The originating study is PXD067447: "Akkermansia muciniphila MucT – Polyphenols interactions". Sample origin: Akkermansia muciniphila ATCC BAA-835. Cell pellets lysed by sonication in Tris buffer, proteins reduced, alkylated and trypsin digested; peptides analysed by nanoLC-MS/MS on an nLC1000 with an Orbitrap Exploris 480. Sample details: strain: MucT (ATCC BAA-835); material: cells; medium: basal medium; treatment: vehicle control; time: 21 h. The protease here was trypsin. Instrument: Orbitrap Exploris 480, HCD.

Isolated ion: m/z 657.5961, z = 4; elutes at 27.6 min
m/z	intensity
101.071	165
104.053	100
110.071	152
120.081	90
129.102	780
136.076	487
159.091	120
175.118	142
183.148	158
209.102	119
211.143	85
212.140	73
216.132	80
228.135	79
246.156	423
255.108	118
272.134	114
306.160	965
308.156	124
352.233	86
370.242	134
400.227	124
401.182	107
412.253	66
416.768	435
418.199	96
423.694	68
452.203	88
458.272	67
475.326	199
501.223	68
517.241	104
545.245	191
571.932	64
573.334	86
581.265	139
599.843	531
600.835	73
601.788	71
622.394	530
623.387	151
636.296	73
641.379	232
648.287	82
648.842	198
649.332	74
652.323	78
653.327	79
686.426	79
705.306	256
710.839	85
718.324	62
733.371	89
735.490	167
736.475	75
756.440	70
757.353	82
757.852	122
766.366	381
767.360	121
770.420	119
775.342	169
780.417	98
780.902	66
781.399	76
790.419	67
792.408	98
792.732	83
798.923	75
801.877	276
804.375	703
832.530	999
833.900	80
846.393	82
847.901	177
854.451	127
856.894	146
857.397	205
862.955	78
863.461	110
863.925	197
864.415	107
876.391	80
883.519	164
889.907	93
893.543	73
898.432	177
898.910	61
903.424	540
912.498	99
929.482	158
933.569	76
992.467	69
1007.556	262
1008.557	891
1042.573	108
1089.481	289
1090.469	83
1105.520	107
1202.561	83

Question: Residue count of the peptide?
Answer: Its length is 22 residues.

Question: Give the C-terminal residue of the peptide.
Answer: Lysine, i.e. K.

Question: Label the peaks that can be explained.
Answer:
y4 475.326
y5 622.394
y6 735.490
y7 832.530
y7^2+ 416.768
y8 933.569
y13^2+ 798.923
y14^2+ 862.955
y15^2+ 912.498
b4 517.241
b5 648.287
b6 705.306
b7 804.375
b13^2+ 766.366
b14^2+ 847.901
b15^2+ 898.432
y1-H2O 129.102
y13-NH3^2+ 790.419
y14-NH3^2+ 854.451
b13-H2O^2+ 757.353
b13-NH3^2+ 757.852
b15-NH3^2+ 889.907
p-NH3^4+ 653.327
internal-PLFSKL 686.426
imm. Q 101.071
imm. M 104.053
imm. F 120.081
imm. Y 136.076
y14^2+ M+1 863.461

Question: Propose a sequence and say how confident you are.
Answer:
#1 KMQEMGVVQEDKQYTPLFSKLK (confidence 0.99)
Probable co-eluting peptide: KIQPSCIIWGAGHYGDAR, 3+, precursor 658.00. Ions: y1 175.118, y2 246.156, y5 581.265, y6 718.324, b7 770.420, y10 1089.481